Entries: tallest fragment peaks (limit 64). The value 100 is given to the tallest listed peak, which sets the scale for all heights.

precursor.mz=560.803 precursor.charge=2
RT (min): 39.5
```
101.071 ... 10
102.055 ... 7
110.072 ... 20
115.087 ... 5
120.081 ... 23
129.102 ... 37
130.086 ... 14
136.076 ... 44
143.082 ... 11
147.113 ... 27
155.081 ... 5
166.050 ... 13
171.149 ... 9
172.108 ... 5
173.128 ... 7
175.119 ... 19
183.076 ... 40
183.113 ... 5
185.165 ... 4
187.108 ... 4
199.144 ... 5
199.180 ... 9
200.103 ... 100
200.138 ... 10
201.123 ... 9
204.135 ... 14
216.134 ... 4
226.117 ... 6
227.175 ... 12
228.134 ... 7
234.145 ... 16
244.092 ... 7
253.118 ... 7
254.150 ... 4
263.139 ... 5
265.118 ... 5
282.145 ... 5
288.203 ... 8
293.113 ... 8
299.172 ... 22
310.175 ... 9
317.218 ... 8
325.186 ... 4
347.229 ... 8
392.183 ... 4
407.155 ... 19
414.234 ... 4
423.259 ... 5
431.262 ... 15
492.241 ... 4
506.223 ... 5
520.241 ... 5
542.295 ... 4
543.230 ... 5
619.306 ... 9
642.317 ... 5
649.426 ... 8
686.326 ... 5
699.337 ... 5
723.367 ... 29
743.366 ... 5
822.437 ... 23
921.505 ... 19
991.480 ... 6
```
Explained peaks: {"147.113": "y_1", "204.135": "y_2", "317.218": "y_3", "431.262": "y_4", "723.367": "y_6", "822.437": "y_7", "921.505": "y_8", "200.103": "b_2", "299.172": "b_3", "129.102": "y_1-H2O", "130.086": "y_1-NH3", "187.108": "y_2-NH3", "414.234": "y_4-NH3", "542.295": "y_5-H2O", "183.076": "b_2-NH3", "282.145": "b_3-NH3", "172.108": "a_2", "171.149": "internal VV-CO", "199.144": "internal VV", "200.138": "internal QV-CO", "228.134": "internal QV", "244.092": "internal EN", "263.139": "internal VY", "265.118": "internal YE-CO", "293.113": "internal YE", "392.183": "internal VYE", "407.155": "internal YEN", "506.223": "internal VYEN", "520.241": "internal YENL", "101.071": "Imm-Q", "102.055": "Imm-E", "136.076": "Imm-Y"}
Ranking:
1. AQVVYENLGK - 0.99
Monoisotopic mass: 1119.5924 Da
Explained intensity: 66%
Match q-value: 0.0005
Source protein: Signal recognition particle subunit SRP68 (Srp68, Q9VSS2)
Position in protein: 189-198
Taxon: Drosophila melanogaster
Measured neutral mass: 1119.591 Da
Order not fixed by the main ion series: A1-Q2, Y5-E6

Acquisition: Taxonomy: Drosophila melanogaster. Proteolytic enzyme: trypsin. Instrument: Q Exactive, HCD.